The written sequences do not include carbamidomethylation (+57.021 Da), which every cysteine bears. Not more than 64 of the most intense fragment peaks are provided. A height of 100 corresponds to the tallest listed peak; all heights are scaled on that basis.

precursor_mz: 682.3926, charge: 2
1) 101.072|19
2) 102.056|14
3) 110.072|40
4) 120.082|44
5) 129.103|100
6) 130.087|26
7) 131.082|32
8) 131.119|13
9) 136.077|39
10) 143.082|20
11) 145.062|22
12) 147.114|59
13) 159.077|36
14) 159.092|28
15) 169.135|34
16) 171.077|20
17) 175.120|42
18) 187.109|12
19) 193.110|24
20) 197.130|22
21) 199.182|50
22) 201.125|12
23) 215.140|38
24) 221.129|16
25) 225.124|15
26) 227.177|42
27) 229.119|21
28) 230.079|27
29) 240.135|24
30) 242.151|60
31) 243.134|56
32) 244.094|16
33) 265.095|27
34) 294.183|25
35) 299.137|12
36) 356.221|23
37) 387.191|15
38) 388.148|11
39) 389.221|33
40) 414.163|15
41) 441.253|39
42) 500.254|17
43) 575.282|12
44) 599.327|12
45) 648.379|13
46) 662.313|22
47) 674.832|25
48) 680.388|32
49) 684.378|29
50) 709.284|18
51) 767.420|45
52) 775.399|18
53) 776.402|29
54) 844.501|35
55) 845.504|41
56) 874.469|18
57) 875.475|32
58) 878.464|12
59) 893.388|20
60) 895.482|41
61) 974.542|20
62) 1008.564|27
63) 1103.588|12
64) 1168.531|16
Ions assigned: 175.120 = y1, 680.388 = y6, 767.420 = y7, 895.482 = y8, 1008.564 = y9, 243.134 = b2, 356.221 = b3, 225.124 = b2-H2O, 102.056 = a1, 215.140 = a2, 101.072 = immonium Q, 110.072 = immonium H
Peptide matches: {"ELLLQSPSHAIR": 0.99}
Elemental formula: C60H102N18O18; Share of listed intensity explained: 22%; Bonds covered: 6 of 11; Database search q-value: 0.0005; Source protein: Serine/threonine-protein kinase TOR (TOR1, A0A1D8PHX3); Organism: Candida albicans; Measured neutral mass: 1362.771 Da; Order not shown by the fragments: E1-L2, P7-I11

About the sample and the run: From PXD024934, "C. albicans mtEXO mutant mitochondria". Source organism: Candida albicans. Conditions of this sample: material: isolated mitochondria; extract: FASP trypsin digest. The protein sample was treated with trypsin for digestion. The instrument in this experiment was LTQ Orbitrap Elite; ions were fragmented by HCD.